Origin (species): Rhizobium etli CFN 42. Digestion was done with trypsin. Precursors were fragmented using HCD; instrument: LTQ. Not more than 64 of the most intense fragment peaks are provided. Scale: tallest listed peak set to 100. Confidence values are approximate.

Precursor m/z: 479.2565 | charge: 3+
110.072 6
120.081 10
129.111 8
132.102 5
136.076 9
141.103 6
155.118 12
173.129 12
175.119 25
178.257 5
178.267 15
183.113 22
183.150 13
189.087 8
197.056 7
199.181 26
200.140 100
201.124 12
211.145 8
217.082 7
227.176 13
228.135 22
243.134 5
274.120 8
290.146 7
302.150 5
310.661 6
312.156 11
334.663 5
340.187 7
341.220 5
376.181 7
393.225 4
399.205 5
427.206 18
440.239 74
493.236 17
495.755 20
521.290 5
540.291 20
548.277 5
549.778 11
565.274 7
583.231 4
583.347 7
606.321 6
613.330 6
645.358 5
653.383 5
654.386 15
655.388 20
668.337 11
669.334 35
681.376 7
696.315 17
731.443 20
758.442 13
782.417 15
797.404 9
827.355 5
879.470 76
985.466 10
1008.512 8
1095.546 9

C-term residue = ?
That is arginine (R).

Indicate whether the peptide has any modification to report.
Modifications to report: none.

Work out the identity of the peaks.
- y1, 175.119
- y2, 290.146
- y3, 427.206
- y4, 540.291
- y5, 669.334
- y6, 782.417
- y7, 879.470
- y7^2+, 440.239
- y8, 1008.512
- y9, 1095.546
- y9^2+, 548.277
- b2, 228.135
- b3, 341.220
- y8-18^2+, 495.755
- a2, 200.140
- internal-LS-28, 173.129
- internal-LS-18, 183.113
- internal-PL-28, 183.150
- internal-SE-28, 189.087
- internal-IL-28, 199.181
- internal-LS, 201.124
- internal-PL, 211.145
- internal-SE, 217.082
- internal-IL, 227.176
- internal-LE, 243.134
- internal-EPL, 340.187
- Imm-H, 110.072

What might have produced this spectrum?
NILSEPLEIHDR (secure, 99%)

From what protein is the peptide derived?
Probable oligopeptide ABC transporter, ATP-binding protein (RHE_PE00042, Q2K035), residues 422 to 433.

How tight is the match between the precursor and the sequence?
The calculated m/z equals 479.2562; accordingly, the error equals +0.7 ppm.